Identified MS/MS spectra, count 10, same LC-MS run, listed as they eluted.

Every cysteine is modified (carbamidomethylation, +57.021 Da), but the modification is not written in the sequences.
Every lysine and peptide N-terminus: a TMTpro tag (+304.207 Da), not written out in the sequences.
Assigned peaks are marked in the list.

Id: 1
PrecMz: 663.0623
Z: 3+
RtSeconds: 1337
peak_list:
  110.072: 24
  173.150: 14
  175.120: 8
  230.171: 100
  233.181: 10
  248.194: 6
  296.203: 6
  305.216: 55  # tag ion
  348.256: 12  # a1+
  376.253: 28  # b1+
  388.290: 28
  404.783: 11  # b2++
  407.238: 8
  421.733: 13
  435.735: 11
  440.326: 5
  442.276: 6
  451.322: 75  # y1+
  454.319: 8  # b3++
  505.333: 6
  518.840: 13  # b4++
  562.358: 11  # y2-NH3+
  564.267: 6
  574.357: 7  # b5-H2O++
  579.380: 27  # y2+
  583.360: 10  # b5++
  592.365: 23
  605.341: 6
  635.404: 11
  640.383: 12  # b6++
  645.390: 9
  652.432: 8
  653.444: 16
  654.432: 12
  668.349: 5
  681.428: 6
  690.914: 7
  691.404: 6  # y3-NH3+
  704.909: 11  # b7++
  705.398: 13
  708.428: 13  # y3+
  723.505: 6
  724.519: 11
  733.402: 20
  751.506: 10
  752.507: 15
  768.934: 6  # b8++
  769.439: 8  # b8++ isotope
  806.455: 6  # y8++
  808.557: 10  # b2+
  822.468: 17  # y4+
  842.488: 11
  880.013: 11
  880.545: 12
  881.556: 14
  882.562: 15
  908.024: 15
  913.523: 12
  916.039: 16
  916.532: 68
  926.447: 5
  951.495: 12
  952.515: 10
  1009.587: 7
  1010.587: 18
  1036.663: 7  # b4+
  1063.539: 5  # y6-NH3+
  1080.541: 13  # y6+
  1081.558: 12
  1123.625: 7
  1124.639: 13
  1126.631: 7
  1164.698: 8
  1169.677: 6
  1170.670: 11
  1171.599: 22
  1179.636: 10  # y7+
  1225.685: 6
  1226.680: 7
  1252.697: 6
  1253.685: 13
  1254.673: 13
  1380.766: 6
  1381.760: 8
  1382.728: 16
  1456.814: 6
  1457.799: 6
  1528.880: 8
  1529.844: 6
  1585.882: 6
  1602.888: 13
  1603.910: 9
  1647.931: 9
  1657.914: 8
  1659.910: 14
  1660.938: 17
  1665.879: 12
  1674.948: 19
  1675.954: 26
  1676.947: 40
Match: AKVEENEQK
Chance of being right: 99%
Calculated mass: 1986.1567 Da | Precursor neutral mass: 1986.165 Da

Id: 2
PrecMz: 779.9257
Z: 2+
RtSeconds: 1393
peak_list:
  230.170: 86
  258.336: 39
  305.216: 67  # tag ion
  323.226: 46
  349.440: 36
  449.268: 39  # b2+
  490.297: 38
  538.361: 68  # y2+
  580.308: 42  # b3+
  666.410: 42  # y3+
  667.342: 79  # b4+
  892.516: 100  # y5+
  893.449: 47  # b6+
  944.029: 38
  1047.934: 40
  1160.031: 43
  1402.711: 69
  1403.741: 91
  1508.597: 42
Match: SGMSPEQSK
Chance of being right: 99%
Calculated mass: 1557.8318 Da | Precursor neutral mass: 1557.837 Da

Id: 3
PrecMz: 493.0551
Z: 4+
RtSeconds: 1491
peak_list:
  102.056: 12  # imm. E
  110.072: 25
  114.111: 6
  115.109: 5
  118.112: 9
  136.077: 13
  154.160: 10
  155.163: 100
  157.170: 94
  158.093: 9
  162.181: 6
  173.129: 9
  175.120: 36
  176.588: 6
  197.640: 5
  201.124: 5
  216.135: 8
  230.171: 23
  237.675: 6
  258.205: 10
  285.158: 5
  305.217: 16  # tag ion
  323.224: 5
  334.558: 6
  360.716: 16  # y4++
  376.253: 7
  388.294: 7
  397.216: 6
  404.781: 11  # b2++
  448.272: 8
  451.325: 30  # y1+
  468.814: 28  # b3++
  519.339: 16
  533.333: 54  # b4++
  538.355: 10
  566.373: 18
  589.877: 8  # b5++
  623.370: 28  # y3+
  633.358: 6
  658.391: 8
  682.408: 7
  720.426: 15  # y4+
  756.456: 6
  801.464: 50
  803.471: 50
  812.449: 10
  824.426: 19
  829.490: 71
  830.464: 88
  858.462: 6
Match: KAQEIAPGDK
Chance of being right: 99%
Calculated mass: 1968.1826 Da | Precursor neutral mass: 1968.191 Da

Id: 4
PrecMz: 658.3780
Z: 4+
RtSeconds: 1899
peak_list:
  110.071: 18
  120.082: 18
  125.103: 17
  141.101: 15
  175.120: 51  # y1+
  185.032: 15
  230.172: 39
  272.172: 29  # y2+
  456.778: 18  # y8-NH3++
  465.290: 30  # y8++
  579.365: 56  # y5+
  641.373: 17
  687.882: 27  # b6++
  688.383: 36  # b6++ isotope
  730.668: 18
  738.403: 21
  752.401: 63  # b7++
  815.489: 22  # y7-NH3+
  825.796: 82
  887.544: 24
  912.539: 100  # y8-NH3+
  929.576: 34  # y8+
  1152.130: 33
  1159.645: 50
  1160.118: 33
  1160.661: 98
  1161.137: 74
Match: YKSEEEEVVPPRPPLPR
Chance of being right: 90%
Calculated mass: 2629.4725 Da | Precursor neutral mass: 2629.483 Da

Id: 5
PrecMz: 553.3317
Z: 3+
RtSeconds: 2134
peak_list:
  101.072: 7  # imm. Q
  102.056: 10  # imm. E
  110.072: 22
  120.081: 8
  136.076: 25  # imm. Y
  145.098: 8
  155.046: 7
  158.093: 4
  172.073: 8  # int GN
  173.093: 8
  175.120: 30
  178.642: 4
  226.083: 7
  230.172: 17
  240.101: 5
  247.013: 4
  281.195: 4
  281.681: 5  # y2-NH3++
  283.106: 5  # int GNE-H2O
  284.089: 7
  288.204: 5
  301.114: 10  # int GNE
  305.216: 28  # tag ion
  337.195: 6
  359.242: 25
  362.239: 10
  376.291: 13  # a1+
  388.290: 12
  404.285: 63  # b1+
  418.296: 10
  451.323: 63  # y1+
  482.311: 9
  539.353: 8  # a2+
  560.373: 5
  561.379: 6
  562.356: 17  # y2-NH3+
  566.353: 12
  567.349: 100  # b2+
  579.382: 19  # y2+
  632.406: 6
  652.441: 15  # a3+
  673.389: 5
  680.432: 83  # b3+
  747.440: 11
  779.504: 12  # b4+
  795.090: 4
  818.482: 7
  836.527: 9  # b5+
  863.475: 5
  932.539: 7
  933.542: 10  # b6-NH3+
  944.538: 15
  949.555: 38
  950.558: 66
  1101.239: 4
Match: VYLVGNEQK
Chance of being right: 99%
Calculated mass: 1656.9696 Da | Precursor neutral mass: 1656.973 Da

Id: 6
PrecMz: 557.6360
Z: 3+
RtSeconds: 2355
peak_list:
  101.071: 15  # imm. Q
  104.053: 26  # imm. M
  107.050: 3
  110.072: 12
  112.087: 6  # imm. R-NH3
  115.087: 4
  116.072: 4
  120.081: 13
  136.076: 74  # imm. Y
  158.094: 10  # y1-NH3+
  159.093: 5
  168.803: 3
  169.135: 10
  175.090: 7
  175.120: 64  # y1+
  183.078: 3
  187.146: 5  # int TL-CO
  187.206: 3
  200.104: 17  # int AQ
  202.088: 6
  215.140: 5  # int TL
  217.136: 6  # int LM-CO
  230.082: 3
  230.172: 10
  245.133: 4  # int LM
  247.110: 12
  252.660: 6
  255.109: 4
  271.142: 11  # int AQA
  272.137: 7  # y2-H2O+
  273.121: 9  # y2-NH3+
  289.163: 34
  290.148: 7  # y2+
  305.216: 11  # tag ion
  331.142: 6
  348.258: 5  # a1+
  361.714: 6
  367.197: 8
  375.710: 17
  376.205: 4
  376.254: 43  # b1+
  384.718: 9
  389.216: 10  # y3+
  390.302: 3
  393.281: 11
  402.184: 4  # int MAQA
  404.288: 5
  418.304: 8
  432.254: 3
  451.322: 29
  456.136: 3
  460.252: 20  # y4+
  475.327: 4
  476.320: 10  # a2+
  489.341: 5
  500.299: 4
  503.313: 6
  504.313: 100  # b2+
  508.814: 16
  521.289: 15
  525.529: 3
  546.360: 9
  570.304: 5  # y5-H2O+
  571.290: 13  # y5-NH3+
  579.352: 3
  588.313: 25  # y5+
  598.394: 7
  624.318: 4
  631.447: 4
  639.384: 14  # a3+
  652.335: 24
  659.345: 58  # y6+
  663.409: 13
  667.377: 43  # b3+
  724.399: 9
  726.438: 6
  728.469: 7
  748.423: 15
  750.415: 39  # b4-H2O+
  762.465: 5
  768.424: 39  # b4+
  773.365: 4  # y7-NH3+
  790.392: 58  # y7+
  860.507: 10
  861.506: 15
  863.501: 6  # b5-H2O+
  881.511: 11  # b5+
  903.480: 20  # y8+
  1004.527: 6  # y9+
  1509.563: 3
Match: AQYTLMAQAVDR
Chance of being right: 99%
Calculated mass: 1669.8782 Da | Precursor neutral mass: 1669.886 Da

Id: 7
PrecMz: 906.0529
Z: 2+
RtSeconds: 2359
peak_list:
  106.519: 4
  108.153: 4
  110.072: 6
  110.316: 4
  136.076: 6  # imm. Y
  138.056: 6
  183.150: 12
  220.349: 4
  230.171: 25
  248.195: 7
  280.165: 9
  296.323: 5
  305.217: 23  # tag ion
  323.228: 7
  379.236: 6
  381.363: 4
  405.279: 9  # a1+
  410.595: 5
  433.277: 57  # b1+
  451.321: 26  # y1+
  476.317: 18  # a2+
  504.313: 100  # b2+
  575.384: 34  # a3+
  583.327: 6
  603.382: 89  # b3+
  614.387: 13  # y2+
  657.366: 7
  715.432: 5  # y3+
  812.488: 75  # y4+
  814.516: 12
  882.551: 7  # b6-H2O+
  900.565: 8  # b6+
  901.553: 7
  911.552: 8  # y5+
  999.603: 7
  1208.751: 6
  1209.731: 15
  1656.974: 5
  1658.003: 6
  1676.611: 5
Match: QAVPISVPTYK
Chance of being right: 99%
Calculated mass: 1810.0850 Da | Precursor neutral mass: 1810.091 Da

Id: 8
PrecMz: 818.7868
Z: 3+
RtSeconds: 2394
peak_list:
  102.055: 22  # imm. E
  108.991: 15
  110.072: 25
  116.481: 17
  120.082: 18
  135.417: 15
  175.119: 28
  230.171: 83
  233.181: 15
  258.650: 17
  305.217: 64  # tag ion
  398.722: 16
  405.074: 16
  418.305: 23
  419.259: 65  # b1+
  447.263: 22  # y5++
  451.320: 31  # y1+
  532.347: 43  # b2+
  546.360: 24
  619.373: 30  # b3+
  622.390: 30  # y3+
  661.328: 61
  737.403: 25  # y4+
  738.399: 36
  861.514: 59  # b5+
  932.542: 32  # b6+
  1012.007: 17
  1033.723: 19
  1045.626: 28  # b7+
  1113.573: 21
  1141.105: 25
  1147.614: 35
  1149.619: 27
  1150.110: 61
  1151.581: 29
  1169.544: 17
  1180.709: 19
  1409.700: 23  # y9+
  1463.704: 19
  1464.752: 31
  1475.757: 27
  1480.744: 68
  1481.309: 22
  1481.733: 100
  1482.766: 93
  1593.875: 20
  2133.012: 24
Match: NLSLEAIQLCDRDGNK
Chance of being right: 99%
Calculated mass: 2453.3194 Da | Precursor neutral mass: 2453.339 Da

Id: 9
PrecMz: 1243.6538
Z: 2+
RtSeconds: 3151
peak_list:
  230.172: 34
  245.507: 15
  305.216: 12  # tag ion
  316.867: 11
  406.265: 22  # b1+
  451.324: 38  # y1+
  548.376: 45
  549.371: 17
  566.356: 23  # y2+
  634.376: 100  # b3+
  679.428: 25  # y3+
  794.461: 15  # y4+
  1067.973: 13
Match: TLDPSIDGMESLEDLDK
Chance of being right: 90%
Calculated mass: 2485.2755 Da | Precursor neutral mass: 2485.293 Da

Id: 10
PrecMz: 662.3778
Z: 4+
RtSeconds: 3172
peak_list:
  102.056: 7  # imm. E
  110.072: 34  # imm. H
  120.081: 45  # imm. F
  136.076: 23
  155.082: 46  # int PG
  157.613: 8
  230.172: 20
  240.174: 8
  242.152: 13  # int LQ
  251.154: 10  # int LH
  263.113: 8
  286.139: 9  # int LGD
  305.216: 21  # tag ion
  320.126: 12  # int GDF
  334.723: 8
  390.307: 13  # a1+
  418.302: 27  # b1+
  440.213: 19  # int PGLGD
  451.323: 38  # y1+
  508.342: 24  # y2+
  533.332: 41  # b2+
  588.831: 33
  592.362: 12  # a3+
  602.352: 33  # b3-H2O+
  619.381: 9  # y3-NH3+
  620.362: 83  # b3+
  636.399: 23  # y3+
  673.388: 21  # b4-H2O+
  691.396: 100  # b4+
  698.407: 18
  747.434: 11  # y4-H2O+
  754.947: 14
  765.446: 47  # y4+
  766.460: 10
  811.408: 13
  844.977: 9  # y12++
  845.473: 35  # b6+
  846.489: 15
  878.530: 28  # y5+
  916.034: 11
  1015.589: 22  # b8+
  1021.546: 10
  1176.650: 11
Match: IDSAPGLGDFLQLHIEQGK
Chance of being right: 99%
Calculated mass: 2645.4674 Da | Precursor neutral mass: 2645.482 Da

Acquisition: Sample species: Mus musculus. The protease here was trypsin. MS used: Orbitrap Fusion Lumos.